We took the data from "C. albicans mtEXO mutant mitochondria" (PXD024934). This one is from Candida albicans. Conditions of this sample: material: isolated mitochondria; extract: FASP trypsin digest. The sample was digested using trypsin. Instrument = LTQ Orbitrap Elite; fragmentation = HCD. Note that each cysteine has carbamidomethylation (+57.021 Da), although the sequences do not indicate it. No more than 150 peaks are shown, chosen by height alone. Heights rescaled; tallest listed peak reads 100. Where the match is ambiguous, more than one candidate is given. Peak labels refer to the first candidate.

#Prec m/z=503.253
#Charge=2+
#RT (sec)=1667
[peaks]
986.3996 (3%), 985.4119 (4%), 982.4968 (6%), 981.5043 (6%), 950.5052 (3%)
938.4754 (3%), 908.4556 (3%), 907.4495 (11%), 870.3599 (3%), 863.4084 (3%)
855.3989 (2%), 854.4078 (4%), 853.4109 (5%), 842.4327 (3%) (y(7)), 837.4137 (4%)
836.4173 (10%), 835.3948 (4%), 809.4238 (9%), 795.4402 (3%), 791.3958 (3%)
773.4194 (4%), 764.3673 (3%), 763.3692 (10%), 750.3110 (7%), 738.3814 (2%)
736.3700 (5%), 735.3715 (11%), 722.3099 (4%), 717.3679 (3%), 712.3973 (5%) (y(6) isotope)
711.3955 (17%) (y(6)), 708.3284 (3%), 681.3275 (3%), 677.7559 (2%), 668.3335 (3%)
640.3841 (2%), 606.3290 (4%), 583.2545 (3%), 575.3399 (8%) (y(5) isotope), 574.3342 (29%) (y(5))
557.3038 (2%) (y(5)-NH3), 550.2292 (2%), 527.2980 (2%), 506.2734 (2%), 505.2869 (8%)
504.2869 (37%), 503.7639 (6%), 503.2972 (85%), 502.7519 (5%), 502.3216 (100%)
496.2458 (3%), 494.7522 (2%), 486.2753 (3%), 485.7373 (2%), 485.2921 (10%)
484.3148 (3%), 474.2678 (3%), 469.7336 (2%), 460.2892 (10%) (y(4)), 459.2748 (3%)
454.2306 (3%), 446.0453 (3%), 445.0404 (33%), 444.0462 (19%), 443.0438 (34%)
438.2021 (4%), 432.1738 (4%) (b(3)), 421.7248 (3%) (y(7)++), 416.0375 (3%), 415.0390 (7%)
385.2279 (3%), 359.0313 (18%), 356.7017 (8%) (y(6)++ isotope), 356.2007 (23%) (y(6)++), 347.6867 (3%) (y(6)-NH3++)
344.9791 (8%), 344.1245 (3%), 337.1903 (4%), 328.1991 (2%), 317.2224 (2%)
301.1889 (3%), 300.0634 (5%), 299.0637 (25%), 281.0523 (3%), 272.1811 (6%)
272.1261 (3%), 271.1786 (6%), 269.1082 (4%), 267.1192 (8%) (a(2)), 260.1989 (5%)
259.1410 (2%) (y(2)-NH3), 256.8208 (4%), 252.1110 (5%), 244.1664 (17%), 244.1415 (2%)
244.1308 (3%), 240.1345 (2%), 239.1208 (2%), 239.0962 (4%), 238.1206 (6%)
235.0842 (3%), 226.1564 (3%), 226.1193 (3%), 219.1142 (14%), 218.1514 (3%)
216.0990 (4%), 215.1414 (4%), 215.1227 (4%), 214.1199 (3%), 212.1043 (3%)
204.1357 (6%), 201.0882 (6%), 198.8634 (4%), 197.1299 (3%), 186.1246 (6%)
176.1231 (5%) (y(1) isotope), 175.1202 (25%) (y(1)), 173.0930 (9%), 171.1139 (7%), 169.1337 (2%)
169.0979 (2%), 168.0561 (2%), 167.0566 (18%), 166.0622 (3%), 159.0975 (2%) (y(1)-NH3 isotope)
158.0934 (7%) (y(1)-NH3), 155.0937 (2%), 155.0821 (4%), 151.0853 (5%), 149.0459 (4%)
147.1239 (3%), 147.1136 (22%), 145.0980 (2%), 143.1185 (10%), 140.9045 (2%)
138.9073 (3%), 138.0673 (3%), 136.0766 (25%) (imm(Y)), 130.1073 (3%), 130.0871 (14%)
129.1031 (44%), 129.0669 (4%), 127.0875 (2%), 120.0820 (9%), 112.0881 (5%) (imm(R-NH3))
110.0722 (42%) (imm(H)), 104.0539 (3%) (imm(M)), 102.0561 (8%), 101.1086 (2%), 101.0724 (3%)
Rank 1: YMHNAITR (confidence 95%)
Formula: C43H68N14O12S; Intensity explained: 20%; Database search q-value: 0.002